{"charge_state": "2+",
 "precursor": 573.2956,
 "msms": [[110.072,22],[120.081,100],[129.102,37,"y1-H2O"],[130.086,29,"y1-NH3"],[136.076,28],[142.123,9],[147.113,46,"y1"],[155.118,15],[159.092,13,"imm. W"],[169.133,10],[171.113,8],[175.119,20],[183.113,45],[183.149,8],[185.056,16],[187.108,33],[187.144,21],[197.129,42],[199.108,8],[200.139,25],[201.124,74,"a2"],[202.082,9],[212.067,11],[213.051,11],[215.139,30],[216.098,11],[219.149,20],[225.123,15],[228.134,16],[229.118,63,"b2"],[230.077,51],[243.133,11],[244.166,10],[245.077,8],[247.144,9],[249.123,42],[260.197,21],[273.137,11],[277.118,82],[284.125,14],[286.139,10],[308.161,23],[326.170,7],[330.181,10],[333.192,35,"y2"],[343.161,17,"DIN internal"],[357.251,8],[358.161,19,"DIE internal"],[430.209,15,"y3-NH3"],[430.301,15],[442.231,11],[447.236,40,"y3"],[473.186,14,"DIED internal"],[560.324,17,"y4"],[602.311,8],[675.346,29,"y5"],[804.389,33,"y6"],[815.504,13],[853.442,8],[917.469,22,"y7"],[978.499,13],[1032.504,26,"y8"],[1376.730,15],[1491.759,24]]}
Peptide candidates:
1) IDIEDINWK (0.99)
Modifications: none | Calculated mass: 1144.5764 Da | Bond coverage: 8 of 8 | Protein match: SFRICE_002549 (LOC126910781, A0A2H1WG10) | Precursor neutral mass: 1144.577 Da

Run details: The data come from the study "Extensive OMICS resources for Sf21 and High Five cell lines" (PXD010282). The study covers Spodoptera frugiperda and Trichoplusia ni. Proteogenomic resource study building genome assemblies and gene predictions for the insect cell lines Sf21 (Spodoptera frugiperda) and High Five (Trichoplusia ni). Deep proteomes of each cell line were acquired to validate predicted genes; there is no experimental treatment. Conditions of this sample: strain: Sf21; material: cells; extract: tryptic peptides, high pH reversed-phase prefractionated; method: MaxQuant Andromeda peak list, HCD FTMS. The digestion used trypsin. Processing: isotope clusters collapsed and converted to charge 1; other peaks left as measured.